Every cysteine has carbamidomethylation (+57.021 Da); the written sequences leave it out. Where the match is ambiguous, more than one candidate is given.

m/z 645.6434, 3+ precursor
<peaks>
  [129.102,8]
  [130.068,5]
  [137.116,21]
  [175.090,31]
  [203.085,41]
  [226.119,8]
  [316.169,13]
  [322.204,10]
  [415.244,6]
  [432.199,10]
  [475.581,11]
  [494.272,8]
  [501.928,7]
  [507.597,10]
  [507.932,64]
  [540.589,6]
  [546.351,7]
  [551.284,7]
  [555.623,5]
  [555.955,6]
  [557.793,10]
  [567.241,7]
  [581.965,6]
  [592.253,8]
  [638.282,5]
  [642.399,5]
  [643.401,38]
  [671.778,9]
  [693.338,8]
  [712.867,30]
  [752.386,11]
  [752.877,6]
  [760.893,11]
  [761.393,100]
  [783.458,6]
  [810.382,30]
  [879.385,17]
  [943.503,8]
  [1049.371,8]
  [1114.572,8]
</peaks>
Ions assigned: none made
Suggested sequence: no reliable match

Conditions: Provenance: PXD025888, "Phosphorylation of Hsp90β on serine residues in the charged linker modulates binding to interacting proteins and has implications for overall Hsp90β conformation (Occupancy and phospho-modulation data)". The sample was sourced from Homo sapiens. The mass spectrometer was Orbitrap Fusion.